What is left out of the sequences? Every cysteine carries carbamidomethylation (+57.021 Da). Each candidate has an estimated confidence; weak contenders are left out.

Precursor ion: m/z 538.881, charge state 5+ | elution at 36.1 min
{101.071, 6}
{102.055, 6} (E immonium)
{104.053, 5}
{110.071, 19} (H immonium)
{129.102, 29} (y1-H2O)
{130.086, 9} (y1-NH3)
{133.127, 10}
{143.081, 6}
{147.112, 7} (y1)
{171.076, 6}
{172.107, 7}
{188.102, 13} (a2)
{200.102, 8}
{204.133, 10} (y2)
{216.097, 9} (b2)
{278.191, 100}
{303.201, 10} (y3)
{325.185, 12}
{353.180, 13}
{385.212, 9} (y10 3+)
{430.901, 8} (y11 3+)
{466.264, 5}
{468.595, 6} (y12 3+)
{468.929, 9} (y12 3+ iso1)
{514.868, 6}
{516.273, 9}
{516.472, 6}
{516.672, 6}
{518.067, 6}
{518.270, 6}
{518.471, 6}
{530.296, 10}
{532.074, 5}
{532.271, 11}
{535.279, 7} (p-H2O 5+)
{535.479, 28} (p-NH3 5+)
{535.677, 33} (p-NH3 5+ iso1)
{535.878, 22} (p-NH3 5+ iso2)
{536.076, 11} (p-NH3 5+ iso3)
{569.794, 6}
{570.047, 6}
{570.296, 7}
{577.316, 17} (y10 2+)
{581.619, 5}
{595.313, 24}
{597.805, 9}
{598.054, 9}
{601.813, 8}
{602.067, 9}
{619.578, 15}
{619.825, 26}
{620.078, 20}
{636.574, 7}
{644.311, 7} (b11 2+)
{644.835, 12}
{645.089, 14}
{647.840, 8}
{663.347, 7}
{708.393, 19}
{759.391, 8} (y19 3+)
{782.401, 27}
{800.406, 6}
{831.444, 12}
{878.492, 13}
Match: NTAKLDRETEELHHDRVTLEVGK [90%]
Theoretical neutral mass: 2689.3784 Da
Intensity explained: 35%
Protein match: Endothelial differentiation-related factor 1 (EDF1, O60869)
Residues: 57-79
Organism: Homo sapiens
Order not fixed by the main ion series: N1-T2, A3-K4, L5-E11, H14-E20

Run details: Species sampled: Homo sapiens. Sample details: extract: whole proteome; method: triplex SILAC (light/medium/heavy), basic reversed-phase fractionation, Q Exactive; silac mix: light lenalidomide 1 uM, medium lenalidomide 10 uM, heavy DMSO; fraction: 17. The protease here was trypsin. For these spectra the fragmentation method was HCD.